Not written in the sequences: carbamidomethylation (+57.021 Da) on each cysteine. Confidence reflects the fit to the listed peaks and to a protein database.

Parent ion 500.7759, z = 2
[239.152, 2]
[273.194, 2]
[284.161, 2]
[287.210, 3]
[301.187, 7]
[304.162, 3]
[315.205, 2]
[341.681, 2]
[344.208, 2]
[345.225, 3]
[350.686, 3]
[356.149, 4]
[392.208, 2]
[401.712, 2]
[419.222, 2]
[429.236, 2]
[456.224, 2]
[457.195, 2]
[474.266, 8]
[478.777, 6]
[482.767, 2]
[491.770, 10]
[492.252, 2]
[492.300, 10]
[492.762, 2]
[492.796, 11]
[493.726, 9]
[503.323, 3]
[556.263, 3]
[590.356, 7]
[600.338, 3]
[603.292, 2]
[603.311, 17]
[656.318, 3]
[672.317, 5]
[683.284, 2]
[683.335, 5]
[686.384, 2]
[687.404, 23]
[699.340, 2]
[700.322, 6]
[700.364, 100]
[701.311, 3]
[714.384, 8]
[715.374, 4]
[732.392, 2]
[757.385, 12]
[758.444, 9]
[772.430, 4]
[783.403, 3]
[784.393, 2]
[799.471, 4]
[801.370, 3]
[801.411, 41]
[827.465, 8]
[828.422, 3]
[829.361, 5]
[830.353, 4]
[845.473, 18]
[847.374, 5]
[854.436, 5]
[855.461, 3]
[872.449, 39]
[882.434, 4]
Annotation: 345.225: y3 +VAR; 474.266: y4 +E; 603.311: y5 +E; 700.364: y6 +P; 350.686: y6 2+; 801.411: y7 +T; 872.449: y8 +A; 301.187: b3 +KAT; 683.335: y6-NH3; 341.681: y6-H2O 2+; 783.403: y7-H2O; 392.208: y7-H2O 2+; 854.436: y8-H2O; 284.161: b3-NH3; 273.194: a3; 491.770: p-H2O 2+; 457.195: internal TPEE
Sequences that fit: {"KATPEEVAR": 0.99}
Matched intensity: 52%
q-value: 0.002
Order not fixed by the main ion series: V7-R9

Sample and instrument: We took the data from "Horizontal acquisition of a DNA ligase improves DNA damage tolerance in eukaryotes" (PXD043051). The sample was sourced from Adineta vaga. Sample conditions: material: whole animal soluble protein extract. Enzymatic digestion was performed using trypsin. Analysis was carried out on timsTOF Pro.